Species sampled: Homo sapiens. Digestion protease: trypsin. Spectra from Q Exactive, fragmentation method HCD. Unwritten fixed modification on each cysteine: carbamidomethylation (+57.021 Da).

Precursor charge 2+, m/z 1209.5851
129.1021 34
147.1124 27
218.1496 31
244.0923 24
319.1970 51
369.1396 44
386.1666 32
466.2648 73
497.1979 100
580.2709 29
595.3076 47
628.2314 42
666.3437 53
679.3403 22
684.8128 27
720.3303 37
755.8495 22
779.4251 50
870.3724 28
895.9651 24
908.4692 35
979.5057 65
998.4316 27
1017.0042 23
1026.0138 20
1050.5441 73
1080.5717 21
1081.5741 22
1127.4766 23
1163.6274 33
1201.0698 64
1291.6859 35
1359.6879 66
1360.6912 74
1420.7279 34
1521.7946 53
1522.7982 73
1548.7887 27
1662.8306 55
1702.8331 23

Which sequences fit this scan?
(pyro)-QAADQMKNQEQLAAELAEFTAK (very high, 99%)

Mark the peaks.
| m/z | ion |
|---|---|
| 497.1979 | b5 |
| 466.2648 | y4 |
| 1050.5441 | y10 |
| 979.5057 | y9 |
| 1201.0698 | precursor-NH3(2+) |
| 1662.8306 | y15 |
| 666.3437 | y6 |
| 319.1970 | y3 |
| 779.4251 | y7 |
| 595.3076 | y5 |
| 369.1396 | b4 |
| 720.3303 | b13(2+) |
| 1291.6859 | y12 |
| 908.4692 | y8 |
| 129.1021 | y1-H2O |
| 1420.7279 | y13 |
| 1163.6274 | y11 |
| 386.1666 | int. QEQ |
| 218.1496 | y2 |
| 870.3724 | b8 |
| 998.4316 | b9 |
| 684.8128 | b12(2+) |
| 1548.7887 | y14 |
| 147.1124 | y1 |
| 244.0923 | int. DQ |
| 895.9651 | y16(2+) |
| 1017.0042 | y18-NH3(2+) |
| 1127.4766 | b10 |
| 755.8495 | b14(2+) |